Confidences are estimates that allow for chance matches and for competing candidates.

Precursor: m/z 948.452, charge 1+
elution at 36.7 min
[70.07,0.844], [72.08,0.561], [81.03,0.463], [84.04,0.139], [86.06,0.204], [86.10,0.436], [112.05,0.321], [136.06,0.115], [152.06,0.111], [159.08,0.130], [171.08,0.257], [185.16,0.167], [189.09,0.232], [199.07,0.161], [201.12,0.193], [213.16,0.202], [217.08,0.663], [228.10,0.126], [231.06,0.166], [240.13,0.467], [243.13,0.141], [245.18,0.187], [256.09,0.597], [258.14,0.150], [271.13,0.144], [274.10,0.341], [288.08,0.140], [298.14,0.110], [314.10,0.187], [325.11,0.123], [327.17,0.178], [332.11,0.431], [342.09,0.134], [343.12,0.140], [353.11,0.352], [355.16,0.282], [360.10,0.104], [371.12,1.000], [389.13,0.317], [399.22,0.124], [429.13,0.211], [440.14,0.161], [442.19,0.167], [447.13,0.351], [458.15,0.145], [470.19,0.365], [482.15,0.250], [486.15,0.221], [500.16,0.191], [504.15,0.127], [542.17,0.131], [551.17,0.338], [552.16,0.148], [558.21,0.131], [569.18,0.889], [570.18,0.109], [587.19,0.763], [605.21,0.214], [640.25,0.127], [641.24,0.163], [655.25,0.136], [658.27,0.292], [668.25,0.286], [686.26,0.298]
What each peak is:
* 245.18 = y2 +LL
* 217.08 = b2 +SE
* 332.11 = b3 +D
* 447.13 = b4 +D
* 504.15 = b5 +G
* 605.21 = b6 +T
* 429.13 = b4-18
* 486.15 = b5-18
* 587.19 = b6-18
* 686.26 = b7-18
* 189.09 = a2
* 240.13 = internal-GTV-18
* 256.09 = internal-DGT-18
* 258.14 = internal-GTV
* 274.10 = internal-DGT
* 288.08 = internal-DDG
* 342.09 = internal-EDD-18
* 360.10 = internal-EDD
* 389.13 = internal-DDGT
* 72.08 = immonium V
* 84.04 = immonium E-18
* 86.10 = immonium L/I
Interpretation: SEDDGTVLL (prob. 99%)
Modifications: none | Formula: C39H65N9O18 | Monoisotopic mass: 947.4448 Da | Matched intensity: 41% | Bonds covered: 6 of 8 | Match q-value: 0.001 | Protein's organism: Homo sapiens | Observed mass: 947.445 Da

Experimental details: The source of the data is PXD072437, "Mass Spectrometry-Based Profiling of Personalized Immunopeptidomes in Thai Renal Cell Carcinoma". Sample origin: Homo sapiens. The sample: material: kidney tumour tissue; clinical group: renal cell carcinoma; extract: HLA class I immunopeptides (W6/32 immunoprecipitation); fraction: 3. Take into account that no protease digestion was applied to these peptides. The mass spectrometer was Q Exactive HF.